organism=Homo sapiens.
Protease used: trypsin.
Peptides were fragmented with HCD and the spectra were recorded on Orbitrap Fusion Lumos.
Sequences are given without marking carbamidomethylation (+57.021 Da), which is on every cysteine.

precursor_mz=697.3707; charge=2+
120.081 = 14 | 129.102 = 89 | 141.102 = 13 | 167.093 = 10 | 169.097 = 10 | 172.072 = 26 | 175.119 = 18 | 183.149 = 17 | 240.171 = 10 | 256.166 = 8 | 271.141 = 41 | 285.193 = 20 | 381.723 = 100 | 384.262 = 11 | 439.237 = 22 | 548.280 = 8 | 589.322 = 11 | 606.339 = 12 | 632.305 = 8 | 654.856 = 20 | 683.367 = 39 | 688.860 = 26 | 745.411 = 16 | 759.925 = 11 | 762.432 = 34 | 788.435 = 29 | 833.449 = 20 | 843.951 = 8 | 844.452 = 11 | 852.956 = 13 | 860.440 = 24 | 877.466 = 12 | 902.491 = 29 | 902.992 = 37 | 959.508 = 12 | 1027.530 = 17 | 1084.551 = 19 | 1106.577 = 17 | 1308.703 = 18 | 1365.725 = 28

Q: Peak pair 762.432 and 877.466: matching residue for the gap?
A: The distance between the peaks is 115.034, which fits the residue mass of aspartate (D), 115.027.

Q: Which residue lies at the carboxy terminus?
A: Arginine, R.

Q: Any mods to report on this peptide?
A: None to report.

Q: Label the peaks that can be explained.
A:
y1+ +R: 175.119
y6+: 762.432
y6++: 381.723
y7+ +D: 877.466
y7++: 439.237
b2+ +NG: 172.072
b3+ +V: 271.141
b6+ +FVD: 632.305
y4-NH3+: 589.322
y6-NH3+: 745.411
y7-NH3+: 860.440
y8-NH3+: 959.508
y9-NH3+: 1106.577
precursor-NH3++: 688.860
imm. F: 120.081

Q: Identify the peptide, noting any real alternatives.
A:
1. NGVFVDGVFQRR (0.99)

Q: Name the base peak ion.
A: At m/z 381.723: y6++, corresponding to the last 6 residues (GVFQRR), charge 2+.

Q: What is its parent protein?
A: Forkhead box protein K2 (FOXK2, Q01167), residues 119 to 130.

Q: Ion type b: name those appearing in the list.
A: b2, b3 and b6.

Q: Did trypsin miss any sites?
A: Yes; the enzyme missed 1, after R11.